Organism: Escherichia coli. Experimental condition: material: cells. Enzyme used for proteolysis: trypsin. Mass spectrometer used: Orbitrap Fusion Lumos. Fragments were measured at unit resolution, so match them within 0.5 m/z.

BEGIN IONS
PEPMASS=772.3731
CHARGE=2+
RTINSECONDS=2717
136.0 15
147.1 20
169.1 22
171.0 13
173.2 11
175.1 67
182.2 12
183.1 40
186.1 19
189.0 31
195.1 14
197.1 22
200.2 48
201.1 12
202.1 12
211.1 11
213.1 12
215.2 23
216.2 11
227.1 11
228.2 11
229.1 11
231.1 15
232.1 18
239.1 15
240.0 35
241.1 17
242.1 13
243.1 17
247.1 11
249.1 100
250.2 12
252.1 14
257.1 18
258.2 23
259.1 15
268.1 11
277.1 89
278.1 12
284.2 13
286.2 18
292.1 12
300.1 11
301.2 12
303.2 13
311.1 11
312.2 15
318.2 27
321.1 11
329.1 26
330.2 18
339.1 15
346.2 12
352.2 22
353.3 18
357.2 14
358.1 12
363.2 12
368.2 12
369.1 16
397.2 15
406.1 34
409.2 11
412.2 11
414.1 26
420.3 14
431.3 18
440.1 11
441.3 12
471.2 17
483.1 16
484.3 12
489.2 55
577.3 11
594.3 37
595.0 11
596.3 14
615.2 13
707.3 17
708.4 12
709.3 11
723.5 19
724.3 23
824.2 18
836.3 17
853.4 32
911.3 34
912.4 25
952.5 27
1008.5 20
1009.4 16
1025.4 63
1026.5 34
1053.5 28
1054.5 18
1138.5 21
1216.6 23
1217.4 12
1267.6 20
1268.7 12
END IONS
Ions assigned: 136.0 (Imm-Y), 175.1 (y1), 249.1 (a2), 277.1 (b2), 286.2 (y2-NH3), 303.2 (y2), 406.1 (b3), 431.3 (y3), 577.3 (y4-NH3), 594.3 (y4), 615.2 (b5-H2O), 723.5 (y5), 911.3 (y7), 912.4 (y7+i), 1008.5 (y8-NH3), 1009.4 (y8-NH3+i), 1025.4 (y8), 1026.5 (y8+i), 1138.5 (y9), 1267.6 (y10), 1268.7 (y10+i)
Peptide candidates:
#1 FEELNSTEYQKR: 0.99
PTMs: none
Molecular formula: C67H102N18O24
Theoretical neutral mass: 1542.7314 Da
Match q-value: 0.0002
Source protein: Energy-dependent translational throttle protein EttA (ettA, P0A9W4)
Protein positions: 294-305
Protein's organism: Escherichia coli
Measured neutral mass: 1542.732 Da
Order not shown by the fragments: F1-E2, S6-T7